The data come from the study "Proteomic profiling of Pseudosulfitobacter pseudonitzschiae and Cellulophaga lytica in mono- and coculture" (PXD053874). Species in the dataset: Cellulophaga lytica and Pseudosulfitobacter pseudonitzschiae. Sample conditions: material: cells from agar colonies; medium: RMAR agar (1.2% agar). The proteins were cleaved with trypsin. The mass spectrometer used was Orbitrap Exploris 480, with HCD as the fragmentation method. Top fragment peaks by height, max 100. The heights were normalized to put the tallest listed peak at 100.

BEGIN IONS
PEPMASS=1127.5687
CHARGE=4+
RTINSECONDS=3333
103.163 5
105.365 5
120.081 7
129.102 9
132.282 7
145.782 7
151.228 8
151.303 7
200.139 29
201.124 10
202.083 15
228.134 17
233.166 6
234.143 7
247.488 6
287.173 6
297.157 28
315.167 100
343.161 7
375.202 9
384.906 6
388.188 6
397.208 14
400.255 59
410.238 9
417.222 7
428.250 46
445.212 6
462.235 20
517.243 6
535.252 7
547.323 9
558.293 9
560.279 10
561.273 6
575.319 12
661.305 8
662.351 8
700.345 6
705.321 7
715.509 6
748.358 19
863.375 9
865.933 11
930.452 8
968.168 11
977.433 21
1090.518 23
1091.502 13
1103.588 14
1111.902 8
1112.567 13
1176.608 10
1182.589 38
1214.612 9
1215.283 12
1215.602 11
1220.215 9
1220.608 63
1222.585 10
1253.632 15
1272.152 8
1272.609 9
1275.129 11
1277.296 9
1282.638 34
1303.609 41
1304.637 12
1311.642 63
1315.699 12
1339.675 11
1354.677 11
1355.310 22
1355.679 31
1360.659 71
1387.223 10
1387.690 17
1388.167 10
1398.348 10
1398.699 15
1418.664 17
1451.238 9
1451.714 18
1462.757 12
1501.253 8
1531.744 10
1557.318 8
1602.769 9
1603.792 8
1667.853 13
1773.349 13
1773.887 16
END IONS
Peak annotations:
mz,ion
120.081,imm. F
129.102,y1-H2O
200.139,int KA
201.124,b2
202.083,int SN
228.134,int NI
234.143,y2
287.173,a3
297.157,b3-H2O
315.167,b3
343.161,int EVN
375.202,int NIF
397.208,y3
400.255,a4
410.238,b4-H2O
428.250,b4
462.235,int SNIF
547.323,a5
558.293,b5-NH3
560.279,y4
575.319,b5
662.351,b6
748.358,y6
863.375,y7
865.933,y15++
930.452,y16++
977.433,y8
1090.518,y9
1111.902,y29+++
1182.589,y31+++
1220.608,y32+++
1222.585,y21++
1253.632,y33+++
1272.152,y22++
1282.638,y34+++
1303.609,y11
1311.642,y35+++
1360.659,y36+++
1398.348,y37+++
1418.664,y12
1451.238,y25++
1531.744,y13
1557.318,y27++
1602.769,y14
1773.349,y31++
First choice: ISNIFSSVNPDGYIVKTEVNEEVIEKALDNVLNDSTYYSK
ID confidence: secure
Competing matches: none
Mods: none; Precursor mass error: +2.8 ppm; Cleavages seen: 26 of 39; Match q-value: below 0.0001; Protein: Response regulator receiver (Celly_2658, F0R9Y0); Protein positions: 104-143; Taxon: Cellulophaga lytica; Precursor neutral mass: 4506.246 Da